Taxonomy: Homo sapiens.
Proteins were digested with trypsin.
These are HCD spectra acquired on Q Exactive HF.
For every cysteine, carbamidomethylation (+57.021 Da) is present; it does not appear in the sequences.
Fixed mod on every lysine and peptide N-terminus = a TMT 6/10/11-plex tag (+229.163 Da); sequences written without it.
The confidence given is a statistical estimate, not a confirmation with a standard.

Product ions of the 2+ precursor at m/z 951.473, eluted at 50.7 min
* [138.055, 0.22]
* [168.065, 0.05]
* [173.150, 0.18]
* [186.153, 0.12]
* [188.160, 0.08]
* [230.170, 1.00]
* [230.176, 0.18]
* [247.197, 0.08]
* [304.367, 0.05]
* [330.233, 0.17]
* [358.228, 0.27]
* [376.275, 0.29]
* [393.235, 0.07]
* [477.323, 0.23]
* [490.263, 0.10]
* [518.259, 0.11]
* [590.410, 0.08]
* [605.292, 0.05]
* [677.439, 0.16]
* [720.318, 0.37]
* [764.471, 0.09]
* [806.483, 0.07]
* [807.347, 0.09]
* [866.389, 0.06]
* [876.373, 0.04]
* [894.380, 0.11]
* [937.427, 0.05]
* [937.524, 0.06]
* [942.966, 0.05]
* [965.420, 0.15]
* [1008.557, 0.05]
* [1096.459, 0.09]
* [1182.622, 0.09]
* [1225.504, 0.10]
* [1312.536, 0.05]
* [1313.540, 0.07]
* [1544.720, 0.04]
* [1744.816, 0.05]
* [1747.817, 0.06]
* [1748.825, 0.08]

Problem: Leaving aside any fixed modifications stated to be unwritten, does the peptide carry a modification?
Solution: No modification to report.

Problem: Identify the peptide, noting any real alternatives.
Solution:
#1 QCSDSSAMESLTK (confidence 0.99)

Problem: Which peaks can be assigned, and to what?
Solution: 376.275 y1, 477.323 y2, 590.410 y3, 677.439 y4, 806.483 y5, 937.524 y6, 1008.557 y7, 1182.622 y9, 1544.720 y12, 358.228 b1, 518.259 b2, 605.292 b3, 720.318 b4, 807.347 b5, 894.380 b6, 965.420 b7, 1096.459 b8, 1225.504 b9, 1312.536 b10, 876.373 b6-H2O, 330.233 a1, 490.263 a2, 866.389 a6, 937.427 a7, 942.966 p-NH3^2, 230.170 intact tag, 1313.540 b10 iso1